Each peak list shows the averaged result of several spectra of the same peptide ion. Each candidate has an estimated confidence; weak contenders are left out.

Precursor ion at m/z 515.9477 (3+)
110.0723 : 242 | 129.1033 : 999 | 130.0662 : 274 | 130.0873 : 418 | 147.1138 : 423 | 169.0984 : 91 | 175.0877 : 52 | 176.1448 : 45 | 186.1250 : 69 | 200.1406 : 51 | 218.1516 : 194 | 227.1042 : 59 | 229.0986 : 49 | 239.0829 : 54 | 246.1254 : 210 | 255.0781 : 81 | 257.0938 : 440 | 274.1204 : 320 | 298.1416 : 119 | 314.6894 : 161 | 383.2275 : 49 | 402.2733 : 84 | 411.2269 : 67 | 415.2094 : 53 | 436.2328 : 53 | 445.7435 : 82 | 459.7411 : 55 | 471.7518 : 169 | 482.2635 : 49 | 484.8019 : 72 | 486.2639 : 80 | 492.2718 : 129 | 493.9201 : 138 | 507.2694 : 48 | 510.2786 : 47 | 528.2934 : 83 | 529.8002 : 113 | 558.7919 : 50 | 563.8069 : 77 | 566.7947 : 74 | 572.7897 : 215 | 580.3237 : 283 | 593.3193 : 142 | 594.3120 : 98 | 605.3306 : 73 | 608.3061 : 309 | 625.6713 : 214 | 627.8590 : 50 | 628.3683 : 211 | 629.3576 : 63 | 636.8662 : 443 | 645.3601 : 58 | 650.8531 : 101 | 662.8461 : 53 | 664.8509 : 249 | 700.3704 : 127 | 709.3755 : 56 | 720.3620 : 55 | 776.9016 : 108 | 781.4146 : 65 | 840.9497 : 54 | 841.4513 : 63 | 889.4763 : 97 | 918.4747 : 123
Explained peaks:
147.1138 y1 +K
218.1516 y2 +A
402.2733 y4 +AL
628.3683 y6 +PE
314.6894 y6^2
529.8002 y9^2 +HRH
580.3237 y10^2 +T
636.8662 y11^2 +L
492.2718 y12^3 +W[+15.9949]
274.1204 b2 +AW[+15.9949]
781.4146 b6
918.4747 b7 +H
459.7411 b7^2
572.7897 b9^2 +PE
608.3061 b10^2 +A
664.8509 b11^2 +L
700.3704 b12^2 +A
129.1033 y1-18
130.0873 y1-17
200.1406 y2-18
627.8590 y11-18^2
246.1254 a2
510.2786 p-17^3
227.1042 internal PE
298.1416 internal PEA
411.2269 internal PEAL
482.2635 internal PEALA
110.0723 imm. H
Peptide matches:
* AW[+15.9949]LTHRHPEALAK, probability 99%
Chemical formula: C70H108N22O18
Calculated monoisotopic mass: 1544.8212 Da
Share of listed intensity explained: 63%
Backbone bonds with an ion: 10 of 12
From protein: Catalase-peroxidase (katG, P13029)
Taxon: Escherichia coli
Residues the ladder does not order: H5-R6, P8-E9

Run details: organism=Escherichia coli. The spectra were recorded with HCD fragmentation.